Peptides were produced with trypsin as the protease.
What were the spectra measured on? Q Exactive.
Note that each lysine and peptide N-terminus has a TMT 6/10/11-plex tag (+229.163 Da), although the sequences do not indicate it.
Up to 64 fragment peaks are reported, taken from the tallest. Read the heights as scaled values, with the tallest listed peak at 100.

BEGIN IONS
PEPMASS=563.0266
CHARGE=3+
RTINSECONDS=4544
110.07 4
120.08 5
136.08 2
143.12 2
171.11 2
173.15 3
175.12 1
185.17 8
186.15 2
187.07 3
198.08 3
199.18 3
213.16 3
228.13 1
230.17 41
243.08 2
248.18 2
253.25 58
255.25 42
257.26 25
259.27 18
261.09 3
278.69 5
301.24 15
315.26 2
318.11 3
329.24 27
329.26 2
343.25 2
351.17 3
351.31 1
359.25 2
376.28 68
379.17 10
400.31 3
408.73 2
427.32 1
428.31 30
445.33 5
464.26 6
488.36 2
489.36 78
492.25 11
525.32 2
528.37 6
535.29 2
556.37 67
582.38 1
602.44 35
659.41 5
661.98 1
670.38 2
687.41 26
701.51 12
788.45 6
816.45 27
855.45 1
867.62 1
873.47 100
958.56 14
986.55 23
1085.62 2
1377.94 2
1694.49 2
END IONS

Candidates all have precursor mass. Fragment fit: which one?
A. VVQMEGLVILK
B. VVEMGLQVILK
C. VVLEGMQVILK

Option: A; peptide: VVQMEGLVILK. Matches (b and y ions) = 12 for A, 8 for B and 8 for C.

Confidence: firm, 99%
Assignments:
376.28 y1 +K
489.36 y2 +L
602.44 y3 +I
701.51 y4 +V
329.24 b1 +V
428.31 b2 +V
556.37 b3 +Q
687.41 b4 +M
816.45 b5 +E
873.47 b6 +G
986.55 b7 +L
1085.62 b8 +V
359.25 y1-17
670.38 b4-17
855.45 b6-18
301.24 a1
400.31 a2
528.37 a3
659.41 a4
788.45 a5
958.56 a7
143.12 GL-28 internal
171.11 GL internal
185.17 LV-28 internal
187.07 EG internal
213.16 LV internal
228.13 VQ internal
243.08 ME-18 internal
261.09 ME internal
318.11 MEG internal
230.17 tag ion